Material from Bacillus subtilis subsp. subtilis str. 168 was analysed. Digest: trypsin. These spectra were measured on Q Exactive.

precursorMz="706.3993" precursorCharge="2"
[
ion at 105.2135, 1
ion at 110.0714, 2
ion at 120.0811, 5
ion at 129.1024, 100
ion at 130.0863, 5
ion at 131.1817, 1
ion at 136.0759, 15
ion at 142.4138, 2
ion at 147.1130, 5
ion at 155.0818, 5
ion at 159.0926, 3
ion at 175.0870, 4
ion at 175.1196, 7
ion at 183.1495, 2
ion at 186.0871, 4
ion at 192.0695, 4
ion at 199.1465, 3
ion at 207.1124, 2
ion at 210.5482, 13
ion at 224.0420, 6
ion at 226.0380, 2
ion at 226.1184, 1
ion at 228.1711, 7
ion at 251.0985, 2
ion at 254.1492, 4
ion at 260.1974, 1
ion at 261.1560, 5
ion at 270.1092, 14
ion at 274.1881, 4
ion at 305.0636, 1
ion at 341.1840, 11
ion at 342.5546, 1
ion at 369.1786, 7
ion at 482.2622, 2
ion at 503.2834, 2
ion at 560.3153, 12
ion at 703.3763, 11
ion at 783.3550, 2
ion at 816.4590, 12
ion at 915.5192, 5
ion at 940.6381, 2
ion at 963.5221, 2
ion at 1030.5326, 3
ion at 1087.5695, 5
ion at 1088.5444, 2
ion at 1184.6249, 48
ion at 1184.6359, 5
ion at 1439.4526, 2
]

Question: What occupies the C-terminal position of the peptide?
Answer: R, that is, arginine.

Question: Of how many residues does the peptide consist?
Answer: Its length is 13 residues.

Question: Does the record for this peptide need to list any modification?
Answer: Yes. To report: methylation on E8.

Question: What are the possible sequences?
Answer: VKPGDVLE[+14.0157]GTVQR
Match confidence: 0.90

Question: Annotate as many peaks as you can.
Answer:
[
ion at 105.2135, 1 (unknown)
ion at 110.0714, 2 (unknown)
ion at 120.0811, 5 (unknown)
ion at 129.1024, 100 (unknown)
ion at 130.0863, 5 (unknown)
ion at 131.1817, 1 (unknown)
ion at 136.0759, 15 (unknown)
ion at 142.4138, 2 (unknown)
ion at 147.1130, 5 (unknown)
ion at 155.0818, 5 (unknown)
ion at 159.0926, 3 (unknown)
ion at 175.0870, 4 (unknown)
ion at 175.1196, 7 (y1)
ion at 183.1495, 2 (unknown)
ion at 186.0871, 4 (unknown)
ion at 192.0695, 4 (unknown)
ion at 199.1465, 3 (unknown)
ion at 207.1124, 2 (unknown)
ion at 210.5482, 13 (unknown)
ion at 224.0420, 6 (unknown)
ion at 226.0380, 2 (unknown)
ion at 226.1184, 1 (unknown)
ion at 228.1711, 7 (b2)
ion at 251.0985, 2 (unknown)
ion at 254.1492, 4 (unknown)
ion at 260.1974, 1 (unknown)
ion at 261.1560, 5 (unknown)
ion at 270.1092, 14 (internal PGD)
ion at 274.1881, 4 (unknown)
ion at 305.0636, 1 (unknown)
ion at 341.1840, 11 (unknown)
ion at 342.5546, 1 (unknown)
ion at 369.1786, 7 (internal PGDV)
ion at 482.2622, 2 (internal PGDVL)
ion at 503.2834, 2 (unknown)
ion at 560.3153, 12 (y5)
ion at 703.3763, 11 (y6)
ion at 783.3550, 2 (unknown)
ion at 816.4590, 12 (y7)
ion at 915.5192, 5 (y8)
ion at 940.6381, 2 (unknown)
ion at 963.5221, 2 (unknown)
ion at 1030.5326, 3 (unknown)
ion at 1087.5695, 5 (y10)
ion at 1088.5444, 2 (unknown)
ion at 1184.6249, 48 (y11)
ion at 1184.6359, 5 (unknown)
ion at 1439.4526, 2 (unknown)
]